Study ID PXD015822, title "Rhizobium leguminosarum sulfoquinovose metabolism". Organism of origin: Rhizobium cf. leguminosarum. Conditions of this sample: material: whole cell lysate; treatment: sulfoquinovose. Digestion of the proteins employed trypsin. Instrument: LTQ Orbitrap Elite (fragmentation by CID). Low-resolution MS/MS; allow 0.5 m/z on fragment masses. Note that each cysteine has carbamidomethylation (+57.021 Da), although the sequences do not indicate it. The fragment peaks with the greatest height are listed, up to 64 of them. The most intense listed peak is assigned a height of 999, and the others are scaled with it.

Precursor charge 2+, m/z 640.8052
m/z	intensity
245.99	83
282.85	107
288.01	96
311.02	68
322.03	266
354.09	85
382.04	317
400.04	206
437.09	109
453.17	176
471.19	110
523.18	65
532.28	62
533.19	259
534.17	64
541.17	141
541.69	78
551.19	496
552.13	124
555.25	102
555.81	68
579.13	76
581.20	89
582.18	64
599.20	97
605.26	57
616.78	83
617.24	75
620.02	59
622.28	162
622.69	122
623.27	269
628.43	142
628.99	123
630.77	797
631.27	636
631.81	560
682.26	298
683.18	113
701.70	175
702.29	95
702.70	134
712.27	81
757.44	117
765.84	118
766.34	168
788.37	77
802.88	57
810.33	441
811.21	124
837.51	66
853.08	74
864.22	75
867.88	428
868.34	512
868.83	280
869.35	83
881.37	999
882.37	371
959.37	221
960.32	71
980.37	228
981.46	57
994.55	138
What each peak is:
m/z 322.03: y2
m/z 400.04: b5
m/z 437.09: y3
m/z 453.17: b6-H2O
m/z 471.19: b6
m/z 532.28: y9-H2O^2
m/z 533.19: y4-H2O
m/z 541.17: y9^2
m/z 551.19: y4
m/z 552.13: y4 isotope
m/z 581.20: b7-H2O
m/z 599.20: b7
m/z 605.26: y11^2
m/z 682.26: y5
m/z 683.18: y5 isotope
m/z 702.29: a8
m/z 712.27: b8-H2O
m/z 810.33: y6
m/z 811.21: y6 isotope
m/z 864.22: y7-NH3
m/z 881.37: y7
m/z 882.37: y7 isotope
m/z 959.37: b10
m/z 960.32: b10 isotope
m/z 980.37: y8
m/z 981.46: y8 isotope
Peptide candidates:
  AGATVAQMNDFR 99%
Modifications: none
Molecular formula: C53H85N17O18S
Share of listed intensity explained: 44%
Bond coverage: 9 of 11
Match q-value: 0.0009
Observed mass: 1279.596 Da
Specificity: one end was not made by the enzyme
Residues the ladder does not order: G2-A3, F11-R12